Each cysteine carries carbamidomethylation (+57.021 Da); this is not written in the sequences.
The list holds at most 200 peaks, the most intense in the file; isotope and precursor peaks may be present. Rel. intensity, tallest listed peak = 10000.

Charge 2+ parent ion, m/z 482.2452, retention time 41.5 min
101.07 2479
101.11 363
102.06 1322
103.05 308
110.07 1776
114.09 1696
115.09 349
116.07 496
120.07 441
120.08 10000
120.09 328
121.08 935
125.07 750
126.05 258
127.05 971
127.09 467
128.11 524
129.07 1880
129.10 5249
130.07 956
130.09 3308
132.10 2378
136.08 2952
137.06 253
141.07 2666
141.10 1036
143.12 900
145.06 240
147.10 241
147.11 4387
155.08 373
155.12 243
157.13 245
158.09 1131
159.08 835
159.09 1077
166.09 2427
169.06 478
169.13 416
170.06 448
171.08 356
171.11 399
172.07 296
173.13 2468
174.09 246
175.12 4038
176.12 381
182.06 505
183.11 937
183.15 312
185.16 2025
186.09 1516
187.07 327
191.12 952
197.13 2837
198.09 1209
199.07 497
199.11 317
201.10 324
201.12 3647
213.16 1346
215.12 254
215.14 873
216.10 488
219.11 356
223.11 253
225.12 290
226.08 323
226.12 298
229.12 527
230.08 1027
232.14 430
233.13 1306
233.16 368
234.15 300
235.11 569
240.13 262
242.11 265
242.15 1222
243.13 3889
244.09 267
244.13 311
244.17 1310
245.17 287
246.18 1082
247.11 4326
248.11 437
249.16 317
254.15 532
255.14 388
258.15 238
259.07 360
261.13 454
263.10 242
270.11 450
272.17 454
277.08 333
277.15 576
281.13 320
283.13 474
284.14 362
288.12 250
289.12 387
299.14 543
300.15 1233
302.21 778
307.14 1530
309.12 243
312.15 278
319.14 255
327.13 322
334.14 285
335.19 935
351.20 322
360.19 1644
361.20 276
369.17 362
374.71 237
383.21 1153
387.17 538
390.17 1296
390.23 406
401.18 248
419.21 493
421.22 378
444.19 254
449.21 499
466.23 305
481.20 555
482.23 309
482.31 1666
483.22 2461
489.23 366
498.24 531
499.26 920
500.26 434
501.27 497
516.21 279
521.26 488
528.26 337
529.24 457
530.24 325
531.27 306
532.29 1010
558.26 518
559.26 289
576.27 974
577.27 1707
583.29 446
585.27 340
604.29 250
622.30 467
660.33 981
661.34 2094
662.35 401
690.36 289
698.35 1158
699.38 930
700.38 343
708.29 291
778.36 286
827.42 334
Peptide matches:
1. VM[Oxidation]IESAGQL (90%)
Mods: oxidation on M2
Elemental formula: C40H70N10O15S
Theoretical neutral mass: 962.4743 Da
Mass error: +1.6 ppm
Share of listed intensity explained: 17%
Protein match: Peptidyl-prolyl cis-trans isomerase (PHATRDRAFT_43152, B7FQT3)
Species: Phaeodactylum tricornutum
Peaks accounted for: 101.07 is imm. Q | 102.06 is imm. E | 114.09 is y1-H2O | 132.10 is y1 | 183.11 is b2-CH4SO | 219.11 is a2 | 242.15 is y2-H2O | 243.13 is y2-NH3 | 244.13 is y2-NH3 13C | 247.11 is b2 | 248.11 is b2 13C | 300.15 is y3-NH3 | 360.19 is b3 | 361.20 is b3 13C | 489.23 is b4 | 558.26 is b5-H2O | 559.26 is b5-H2O 13C | 576.27 is b5 | 604.29 is y6

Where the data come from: Sampled organism(s): Phaeodactylum tricornutum. Peptides were generated by digestion with trypsin. These are HCD spectra acquired on Q Exactive HF.